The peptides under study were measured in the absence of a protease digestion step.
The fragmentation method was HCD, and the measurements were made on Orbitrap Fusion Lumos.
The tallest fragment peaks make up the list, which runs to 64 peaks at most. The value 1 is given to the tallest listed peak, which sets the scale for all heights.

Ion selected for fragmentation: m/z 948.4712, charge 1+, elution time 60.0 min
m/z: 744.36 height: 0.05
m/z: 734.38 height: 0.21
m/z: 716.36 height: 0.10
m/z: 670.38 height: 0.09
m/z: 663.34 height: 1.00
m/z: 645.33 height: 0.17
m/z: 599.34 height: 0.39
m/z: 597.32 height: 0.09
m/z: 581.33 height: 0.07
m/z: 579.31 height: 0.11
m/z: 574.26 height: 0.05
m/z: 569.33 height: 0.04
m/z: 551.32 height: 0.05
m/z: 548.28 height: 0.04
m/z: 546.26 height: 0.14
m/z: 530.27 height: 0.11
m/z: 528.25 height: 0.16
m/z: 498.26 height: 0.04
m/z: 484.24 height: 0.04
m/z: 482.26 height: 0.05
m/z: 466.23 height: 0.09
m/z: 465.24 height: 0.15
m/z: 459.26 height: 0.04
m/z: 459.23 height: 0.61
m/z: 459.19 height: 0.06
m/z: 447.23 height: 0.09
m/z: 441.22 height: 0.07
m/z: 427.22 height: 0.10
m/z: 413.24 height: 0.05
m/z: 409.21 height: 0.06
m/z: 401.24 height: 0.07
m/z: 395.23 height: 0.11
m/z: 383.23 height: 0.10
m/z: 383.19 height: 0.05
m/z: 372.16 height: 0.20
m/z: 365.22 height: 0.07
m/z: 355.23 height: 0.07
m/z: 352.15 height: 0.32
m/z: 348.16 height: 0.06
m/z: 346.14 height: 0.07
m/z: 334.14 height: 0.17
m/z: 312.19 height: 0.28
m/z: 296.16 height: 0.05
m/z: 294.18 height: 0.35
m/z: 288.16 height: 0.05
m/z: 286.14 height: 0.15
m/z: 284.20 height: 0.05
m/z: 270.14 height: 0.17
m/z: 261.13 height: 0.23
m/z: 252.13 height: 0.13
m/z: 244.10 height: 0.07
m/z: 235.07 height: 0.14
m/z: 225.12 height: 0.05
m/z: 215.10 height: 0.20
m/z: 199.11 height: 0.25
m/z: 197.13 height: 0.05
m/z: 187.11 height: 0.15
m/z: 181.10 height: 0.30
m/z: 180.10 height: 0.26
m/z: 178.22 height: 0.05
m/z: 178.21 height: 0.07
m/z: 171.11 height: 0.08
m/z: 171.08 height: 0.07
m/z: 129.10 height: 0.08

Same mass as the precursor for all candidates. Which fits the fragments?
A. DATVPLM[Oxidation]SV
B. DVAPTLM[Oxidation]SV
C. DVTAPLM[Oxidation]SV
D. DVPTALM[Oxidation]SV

B, which is DVAPTLM[Oxidation]SV. Totals of matched b and y ions: 5 for A, 10 for B, 7 for C and 7 for D.

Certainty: 0.99
Fragment ions:
352.15 y3
465.24 y4
663.34 y6
734.38 y7
215.10 b2
286.14 b3
383.19 b4
484.24 b5
597.32 b6
744.36 b7
288.16 y3-CH4SO
334.14 y3-H2O
401.24 y4-CH4SO
447.23 y4-H2O
548.28 y5-H2O
599.34 y6-CH4SO
645.33 y6-H2O
670.38 y7-CH4SO
716.36 y7-H2O
466.23 b5-H2O
579.31 b6-H2O
187.11 a2
569.33 a6
252.13 int APT-H2O
270.14 int APT
294.18 int PTL-H2O
312.19 int PTL
348.16 int LM[Oxidation]S
383.23 int APTL
459.23 int PTLM[Oxidation]
546.26 int PTLM[Oxidation]S